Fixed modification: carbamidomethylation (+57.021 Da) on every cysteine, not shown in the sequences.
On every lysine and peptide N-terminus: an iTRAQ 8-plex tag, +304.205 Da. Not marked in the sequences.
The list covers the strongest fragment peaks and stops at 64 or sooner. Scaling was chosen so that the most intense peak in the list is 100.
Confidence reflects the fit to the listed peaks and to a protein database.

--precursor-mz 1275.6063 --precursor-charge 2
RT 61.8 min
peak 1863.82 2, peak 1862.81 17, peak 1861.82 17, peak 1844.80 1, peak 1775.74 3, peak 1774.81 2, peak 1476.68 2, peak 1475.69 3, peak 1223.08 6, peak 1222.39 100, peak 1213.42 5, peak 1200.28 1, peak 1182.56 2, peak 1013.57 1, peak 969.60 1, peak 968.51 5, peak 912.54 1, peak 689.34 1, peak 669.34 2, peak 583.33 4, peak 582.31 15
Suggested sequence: SYNPSDTITFTGTGDP(ox)QLCR, 35%; else anything else, 65%
Peak identities: 689.34 = y5; 669.34 = b3; 968.51 = b6; 1182.56 = b8; 1861.82 = b15; 1844.80 = b15-NH3; 969.60 = b6 isotope; 1862.81 = b15 isotope

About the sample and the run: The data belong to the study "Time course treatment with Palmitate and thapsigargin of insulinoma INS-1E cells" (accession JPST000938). Organism(s): Rattus rattus. Conditions of this sample: material: INS-1E insulinoma cells; strain: INS-1E. Digest: trypsin. Instrument: LTQ Orbitrap Velos (fragmentation by CID). Fragment masses are of low resolution, good to about 0.5 m/z.